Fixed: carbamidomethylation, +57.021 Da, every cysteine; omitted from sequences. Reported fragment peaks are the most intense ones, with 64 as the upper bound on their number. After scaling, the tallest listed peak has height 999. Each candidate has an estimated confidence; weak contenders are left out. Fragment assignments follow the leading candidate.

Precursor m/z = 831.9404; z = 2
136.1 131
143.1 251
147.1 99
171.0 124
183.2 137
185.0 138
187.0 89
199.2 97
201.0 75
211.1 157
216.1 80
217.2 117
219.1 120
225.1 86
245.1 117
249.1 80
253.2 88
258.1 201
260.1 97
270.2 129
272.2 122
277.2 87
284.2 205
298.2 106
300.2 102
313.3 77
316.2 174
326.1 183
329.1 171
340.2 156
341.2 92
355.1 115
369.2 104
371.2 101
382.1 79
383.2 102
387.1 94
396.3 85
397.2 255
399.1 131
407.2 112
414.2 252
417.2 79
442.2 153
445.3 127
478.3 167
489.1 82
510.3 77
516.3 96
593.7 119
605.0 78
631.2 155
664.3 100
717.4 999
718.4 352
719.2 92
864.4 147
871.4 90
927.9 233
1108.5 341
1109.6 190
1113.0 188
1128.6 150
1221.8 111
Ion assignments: b2 (143.1); y1 (147.1); y2 (260.1); b3 (272.2); b4 (329.1); y3 (407.2); a5 (414.2); b5 (442.2); y4 (478.3); y6 (664.3); y8 (864.4); y10 (1108.5); y10 isotope (1109.6)
Possible identities:
* AAEGLLPFAEADAFLK (99%)
Modified residues: none
Molecular formula: C78H119N17O23
Monoisotopic mass: 1661.8665 Da
Mass error: -0.1 ppm
Share of listed intensity explained: 23%
Cleavages seen: 11 of 15
Protein match: MAP7 domain-containing protein 1 (Map7d1, A0A8I5ZM56)
Protein positions: 821-836
Taxon: Rattus norvegicus
Precursor neutral mass: 1661.866 Da

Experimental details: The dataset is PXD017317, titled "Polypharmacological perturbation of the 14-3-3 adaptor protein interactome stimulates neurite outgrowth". Species of origin: Rattus norvegicus. The study asks how semisynthetic fusicoccin-A derivatives, which promote neurite outgrowth, change the 14-3-3 protein interactome in neurons. Lysates of cultured rat cortical neurons were pulled down with GST-14-3-3 epsilon (wild type or the K49E binding mutant) in the presence of fusicoccin-A, FC-NCPC or ethanol vehicle, and the bound proteins were identified by LC-MS/MS. Experimental condition: material: cortical neuron lysate; time: 7 days in vitro; extract: GST-14-3-3 epsilon pull-down. Cleaved with trypsin. Instrument for these spectra: Orbitrap Fusion. Fragments were measured at unit resolution, so match them within 0.5 m/z.